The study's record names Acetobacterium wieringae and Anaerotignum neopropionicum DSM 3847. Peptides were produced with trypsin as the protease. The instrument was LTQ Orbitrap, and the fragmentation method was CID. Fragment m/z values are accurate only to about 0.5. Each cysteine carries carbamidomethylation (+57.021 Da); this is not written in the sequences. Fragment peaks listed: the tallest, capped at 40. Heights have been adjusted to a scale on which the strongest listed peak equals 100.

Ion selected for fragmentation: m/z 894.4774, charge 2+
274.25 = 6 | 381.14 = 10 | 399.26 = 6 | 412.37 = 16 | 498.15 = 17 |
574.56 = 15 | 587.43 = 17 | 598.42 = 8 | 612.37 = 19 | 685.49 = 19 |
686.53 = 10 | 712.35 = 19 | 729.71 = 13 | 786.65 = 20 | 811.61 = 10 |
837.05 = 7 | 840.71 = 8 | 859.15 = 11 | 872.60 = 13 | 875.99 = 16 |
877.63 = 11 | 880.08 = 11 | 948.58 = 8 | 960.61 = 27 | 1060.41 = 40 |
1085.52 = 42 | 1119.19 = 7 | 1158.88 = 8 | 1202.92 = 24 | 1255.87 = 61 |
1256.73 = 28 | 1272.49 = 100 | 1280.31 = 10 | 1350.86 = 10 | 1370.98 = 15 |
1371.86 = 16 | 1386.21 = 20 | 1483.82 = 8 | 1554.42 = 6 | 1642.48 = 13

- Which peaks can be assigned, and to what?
  1272.49 [y12] | 1255.87 [y12-NH3] | 1085.52 [b10] | 1256.73 [y12-NH3 isotope] | 960.61 [y9] | 786.65 [y15++] | 612.37 [b6-H2O] | 685.49 [y7-H2O] | 712.35 [b7-NH3] | 1371.86 [y13] | 574.56 [y6] | 729.71 [b7] | 811.61 [b8-NH3] | 686.53 [y7-H2O isotope] | 1483.82 [b14] | 1158.88 [y11] | 837.05 [y16++] | 399.26 [b4-H2O]

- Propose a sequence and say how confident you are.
  DTVTVNVVKEETAPSAK
P(correct): 99%
Other contenders: nothing close

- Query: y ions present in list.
  y6, y9, y11, y12, y13, y15 and y16.

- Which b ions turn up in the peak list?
  b7, b10 and b14.

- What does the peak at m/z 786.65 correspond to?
  m/z 786.65 is y15++: the last 15 residues (VTVNVVKEETAPSAK), charge 2+.

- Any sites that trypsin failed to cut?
  missed=1; after K9.